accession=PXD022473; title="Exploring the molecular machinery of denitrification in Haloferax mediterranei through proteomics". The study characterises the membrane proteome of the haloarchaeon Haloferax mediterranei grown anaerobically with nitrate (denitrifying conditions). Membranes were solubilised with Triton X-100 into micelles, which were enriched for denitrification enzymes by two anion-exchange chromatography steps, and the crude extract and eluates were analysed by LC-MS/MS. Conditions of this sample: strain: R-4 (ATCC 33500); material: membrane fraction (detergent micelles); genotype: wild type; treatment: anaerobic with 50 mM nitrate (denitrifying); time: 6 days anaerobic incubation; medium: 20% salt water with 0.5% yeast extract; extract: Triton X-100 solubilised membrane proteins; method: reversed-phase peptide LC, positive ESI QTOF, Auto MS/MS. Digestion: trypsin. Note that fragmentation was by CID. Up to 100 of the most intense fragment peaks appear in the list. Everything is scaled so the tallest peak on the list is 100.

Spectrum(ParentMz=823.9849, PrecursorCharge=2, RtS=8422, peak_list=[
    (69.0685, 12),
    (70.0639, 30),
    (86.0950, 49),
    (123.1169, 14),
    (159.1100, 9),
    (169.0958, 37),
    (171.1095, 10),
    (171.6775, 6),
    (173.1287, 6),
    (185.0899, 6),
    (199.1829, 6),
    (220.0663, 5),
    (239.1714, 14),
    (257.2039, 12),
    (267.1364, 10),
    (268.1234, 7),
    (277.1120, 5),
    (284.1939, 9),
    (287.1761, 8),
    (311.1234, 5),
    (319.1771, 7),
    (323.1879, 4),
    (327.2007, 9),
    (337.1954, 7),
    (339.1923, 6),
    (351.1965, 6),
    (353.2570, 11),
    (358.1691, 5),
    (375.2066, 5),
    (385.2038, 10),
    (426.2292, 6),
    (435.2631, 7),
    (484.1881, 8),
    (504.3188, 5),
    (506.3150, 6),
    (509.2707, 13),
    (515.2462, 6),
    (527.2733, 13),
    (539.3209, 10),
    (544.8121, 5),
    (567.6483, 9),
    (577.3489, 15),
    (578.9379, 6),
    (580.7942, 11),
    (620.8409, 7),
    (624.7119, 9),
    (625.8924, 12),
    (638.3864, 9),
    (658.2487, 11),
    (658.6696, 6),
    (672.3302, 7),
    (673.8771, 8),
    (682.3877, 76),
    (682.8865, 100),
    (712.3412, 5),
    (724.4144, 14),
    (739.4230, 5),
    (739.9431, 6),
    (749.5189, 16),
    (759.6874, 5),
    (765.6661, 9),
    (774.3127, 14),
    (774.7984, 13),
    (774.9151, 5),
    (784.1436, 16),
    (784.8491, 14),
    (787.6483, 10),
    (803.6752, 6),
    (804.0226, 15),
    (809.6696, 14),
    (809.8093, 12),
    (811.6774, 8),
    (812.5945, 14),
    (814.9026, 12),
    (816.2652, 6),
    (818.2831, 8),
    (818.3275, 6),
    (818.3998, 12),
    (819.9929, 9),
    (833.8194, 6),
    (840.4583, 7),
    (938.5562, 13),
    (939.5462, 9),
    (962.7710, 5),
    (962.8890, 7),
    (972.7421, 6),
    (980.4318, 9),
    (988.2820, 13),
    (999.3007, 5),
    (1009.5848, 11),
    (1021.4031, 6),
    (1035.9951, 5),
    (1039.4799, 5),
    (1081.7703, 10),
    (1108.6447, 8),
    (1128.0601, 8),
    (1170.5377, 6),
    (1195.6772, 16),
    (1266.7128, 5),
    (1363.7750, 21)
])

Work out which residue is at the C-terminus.
R, that is, arginine.

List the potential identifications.
GIIPASVATLFAIAFR
Est. probability: 0.99

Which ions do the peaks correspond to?
immonium P = 70.06, immonium L/I = 86.10, b2 = 171.11, b3 = 284.19, y4 = 506.32, b6 = 539.32, y5 = 577.35, b7 = 638.39, y13-NH3^2+ = 673.88, y13^2+ = 682.39, y13^2+ M+1 = 682.89, y6 = 724.41, y8 = 938.56, y9 = 1009.58, y10 = 1108.64, y11 = 1195.68, y12 = 1266.71, y13 = 1363.78

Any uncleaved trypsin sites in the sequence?
No.

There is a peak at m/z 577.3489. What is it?
m/z 577.3489: y5, the last 5 residues (AIAFR), charge 1+.

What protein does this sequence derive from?
NAD-dependent epimerase/dehydratase family protein (kefC, I3R641), residues 347 to 362.

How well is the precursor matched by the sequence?
Taking 823.9851 as the calculated m/z, the error equals -0.2 ppm.